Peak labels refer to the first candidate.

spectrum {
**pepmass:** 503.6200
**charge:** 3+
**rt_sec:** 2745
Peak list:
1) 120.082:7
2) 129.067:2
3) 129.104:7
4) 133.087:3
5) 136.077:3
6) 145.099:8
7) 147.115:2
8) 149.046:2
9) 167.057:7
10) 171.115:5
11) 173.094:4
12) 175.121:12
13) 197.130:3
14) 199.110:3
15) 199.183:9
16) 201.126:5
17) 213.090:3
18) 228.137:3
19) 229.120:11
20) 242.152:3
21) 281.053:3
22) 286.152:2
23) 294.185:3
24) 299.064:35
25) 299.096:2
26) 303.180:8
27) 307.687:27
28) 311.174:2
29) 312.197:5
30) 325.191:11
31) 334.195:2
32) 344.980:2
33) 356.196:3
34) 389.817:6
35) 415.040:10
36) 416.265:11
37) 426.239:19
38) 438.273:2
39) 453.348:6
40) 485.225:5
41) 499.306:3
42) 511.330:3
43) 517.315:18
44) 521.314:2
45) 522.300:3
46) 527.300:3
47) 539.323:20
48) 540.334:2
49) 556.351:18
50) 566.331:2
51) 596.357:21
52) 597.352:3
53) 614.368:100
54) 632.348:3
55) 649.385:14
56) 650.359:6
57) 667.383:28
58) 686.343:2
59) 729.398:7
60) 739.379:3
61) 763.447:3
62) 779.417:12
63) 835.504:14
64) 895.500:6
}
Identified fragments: 175.121 y1 +R, 303.180 y2 +Q, 416.265 y3 +I, 517.315 y4 +T, 614.368 y5 +P, 307.687 y5²⁺, 729.398 y6 +D, 199.110 b2 +TP, 312.197 b3 +L, 426.239 b4 +N, 539.323 b5 +L, 667.383 b6 +Q, 895.500 b8 +ID, 286.152 y2-NH3, 499.306 y4-H2O, 596.357 y5-H2O, 356.196 y6-H2O²⁺, 294.185 b3-H2O, 521.314 b5-H2O, 522.300 b5-NH3, 650.359 b6-NH3, 763.447 b7-NH3, 171.115 a2, 511.330 a5, 201.126 int(ID-CO), 213.090 int(DP), 228.137 int(LN), 229.120 int(ID), 242.152 int(LQ), 325.191 int(PLN), 438.273 int(PLNL), 566.331 int(PLNLQ)
Sequence: TPLNLQIDPTIQR (almost certain, 98%)
Precursor mass error: +1.5 ppm
Intensity explained: 64%
Backbone bonds with an ion: 11 of 12
Protein: Keratin, type II cytoskeletal 6A (KRT6A, P02538)
Location: 146-158

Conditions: The sample analysed here came from Homo sapiens. The fragments were produced by HCD.